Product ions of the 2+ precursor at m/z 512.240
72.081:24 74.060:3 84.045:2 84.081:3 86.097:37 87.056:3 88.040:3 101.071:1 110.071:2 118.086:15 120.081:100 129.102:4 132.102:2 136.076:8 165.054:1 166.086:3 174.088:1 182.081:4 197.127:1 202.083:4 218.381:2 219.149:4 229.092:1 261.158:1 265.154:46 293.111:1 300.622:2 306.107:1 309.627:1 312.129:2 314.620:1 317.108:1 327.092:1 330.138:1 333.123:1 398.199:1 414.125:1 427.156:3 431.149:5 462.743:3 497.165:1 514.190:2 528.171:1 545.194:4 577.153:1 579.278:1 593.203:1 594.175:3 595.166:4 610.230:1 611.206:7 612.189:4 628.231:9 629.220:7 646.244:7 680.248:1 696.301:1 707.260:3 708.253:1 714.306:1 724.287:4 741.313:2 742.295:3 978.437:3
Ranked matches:
#1 NSDNNTIFV, probability 99%
Modifications: none
Monoisotopic mass: 1022.4669 Da
Precursor neutral mass: 1022.465 Da
Matched peaks: 118.086 is y1 | 265.154 is y2 | 202.083 is b2 | 317.108 is b3 | 431.149 is b4 | 545.194 is b5 | 646.244 is b6 | 414.125 is b4-NH3 | 528.171 is b5-NH3 | 628.231 is b6-H2O | 629.220 is b6-NH3 | 741.313 is b7-H2O | 742.295 is b7-NH3 | 87.056 is a1 | 174.088 is a2 | 229.092 is int NN | 261.158 is int IF | 312.129 is int NNT-H2O | 330.138 is int NNT | 72.081 is imm(V) | 74.060 is imm(T) | 86.097 is imm(L/I) | 88.040 is imm(D) | 120.081 is imm(F)

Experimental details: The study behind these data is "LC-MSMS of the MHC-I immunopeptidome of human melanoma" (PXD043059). The material is from Homo sapiens. Digestion protocol: none (no protease). Mass spectrometer: orbitrap.